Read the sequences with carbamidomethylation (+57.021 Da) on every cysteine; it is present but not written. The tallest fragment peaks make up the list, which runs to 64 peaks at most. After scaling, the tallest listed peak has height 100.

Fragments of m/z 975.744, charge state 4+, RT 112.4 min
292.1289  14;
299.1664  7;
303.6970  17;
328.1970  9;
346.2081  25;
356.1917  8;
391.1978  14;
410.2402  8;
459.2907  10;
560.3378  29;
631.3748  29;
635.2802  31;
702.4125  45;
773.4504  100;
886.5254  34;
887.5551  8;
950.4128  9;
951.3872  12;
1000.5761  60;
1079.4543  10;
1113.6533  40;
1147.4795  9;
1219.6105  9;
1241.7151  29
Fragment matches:
346.2081,y3
459.2907,y4
560.3378,y5
631.3748,y6
702.4125,y7
773.4504,y8
886.5254,y9
1000.5761,y10
1113.6533,y11
1241.7151,y12
292.1289,b2
391.1978,b3
328.1970,y3-18
635.2802,b5-17
950.4128,b8-18
1079.4543,b9-17
356.1917,int(NQL)
Candidate peptides:
- QYVNFMNAQLGINKTYDDTSNQLQLNIAAATIQAK - fairly high, 90%
Mods: none; Chemical formula: C170H271N47O56S; Matched intensity: 87%; Backbone bonds with an ion: 12 of 34; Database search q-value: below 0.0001; Neutral mass: 3898.947 Da

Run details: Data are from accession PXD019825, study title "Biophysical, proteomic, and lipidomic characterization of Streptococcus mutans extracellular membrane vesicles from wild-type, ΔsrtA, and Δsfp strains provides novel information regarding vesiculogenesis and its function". Sample: Streptococcus mutans serotype C. Conditions of this sample: material: cytoplasmic membrane; medium: Terleckyj defined medium; genotype: sfp deletion. Digestion was done with trypsin. Source instrument: Q Exactive HF.